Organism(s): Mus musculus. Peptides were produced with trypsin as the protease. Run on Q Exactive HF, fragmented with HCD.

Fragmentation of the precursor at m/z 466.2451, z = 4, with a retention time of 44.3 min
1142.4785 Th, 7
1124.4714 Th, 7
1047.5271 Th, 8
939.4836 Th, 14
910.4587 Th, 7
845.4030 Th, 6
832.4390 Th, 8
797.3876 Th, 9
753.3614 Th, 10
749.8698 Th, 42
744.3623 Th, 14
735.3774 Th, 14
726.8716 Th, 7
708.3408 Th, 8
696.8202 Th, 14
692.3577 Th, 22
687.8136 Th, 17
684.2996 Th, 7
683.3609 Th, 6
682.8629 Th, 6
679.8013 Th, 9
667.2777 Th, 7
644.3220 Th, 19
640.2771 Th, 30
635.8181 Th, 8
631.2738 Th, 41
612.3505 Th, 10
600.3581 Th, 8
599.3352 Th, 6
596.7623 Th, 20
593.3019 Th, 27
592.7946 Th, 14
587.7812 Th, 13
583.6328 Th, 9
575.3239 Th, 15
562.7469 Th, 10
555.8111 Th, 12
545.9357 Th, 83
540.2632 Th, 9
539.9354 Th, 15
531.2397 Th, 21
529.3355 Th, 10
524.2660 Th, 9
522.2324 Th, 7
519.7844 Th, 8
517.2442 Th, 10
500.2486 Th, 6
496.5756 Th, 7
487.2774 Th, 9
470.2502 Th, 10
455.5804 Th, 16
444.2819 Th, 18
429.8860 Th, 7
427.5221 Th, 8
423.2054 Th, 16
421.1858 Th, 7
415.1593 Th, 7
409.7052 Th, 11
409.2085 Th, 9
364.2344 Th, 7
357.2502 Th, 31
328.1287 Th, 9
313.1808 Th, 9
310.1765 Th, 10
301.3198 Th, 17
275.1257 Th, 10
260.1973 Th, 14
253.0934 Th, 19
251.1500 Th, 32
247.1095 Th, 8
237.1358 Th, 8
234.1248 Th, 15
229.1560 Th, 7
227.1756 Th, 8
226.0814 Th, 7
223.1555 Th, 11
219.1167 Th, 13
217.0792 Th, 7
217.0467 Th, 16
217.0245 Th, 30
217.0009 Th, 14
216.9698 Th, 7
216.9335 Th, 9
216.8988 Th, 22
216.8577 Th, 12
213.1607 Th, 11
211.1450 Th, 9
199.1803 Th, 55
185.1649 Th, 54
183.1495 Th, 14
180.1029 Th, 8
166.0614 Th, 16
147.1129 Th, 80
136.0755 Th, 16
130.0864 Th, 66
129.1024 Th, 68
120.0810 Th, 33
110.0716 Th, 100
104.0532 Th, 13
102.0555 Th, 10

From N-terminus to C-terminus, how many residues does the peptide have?
Residues: 16.

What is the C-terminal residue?
Lysine, K.

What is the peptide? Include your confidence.
ILHDADRIHSEMSPLK [confident]

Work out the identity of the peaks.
{"imm E": 102.0555, "imm M": 104.0532, "imm H": 110.0716, "y1-18": 129.1024, "y1-17": 130.0864, "y1": 147.1129, "a2": 199.1803, "b2": 227.1756, "y2": 260.1973, "y3": 357.2502, "b3": 364.2344, "y14^4+": 409.7052, "b11^3+": 429.8860, "y4": 444.2819, "y13^3+": 500.2486, "y14^3+": 545.9357, "y5": 575.3239, "y15^3+": 583.6328, "b11-17^2+": 635.8181, "b11^2+": 644.3220, "y12^2+": 692.3577, "b13-18^2+": 744.3623, "y13^2+": 749.8698, "b13^2+": 753.3614}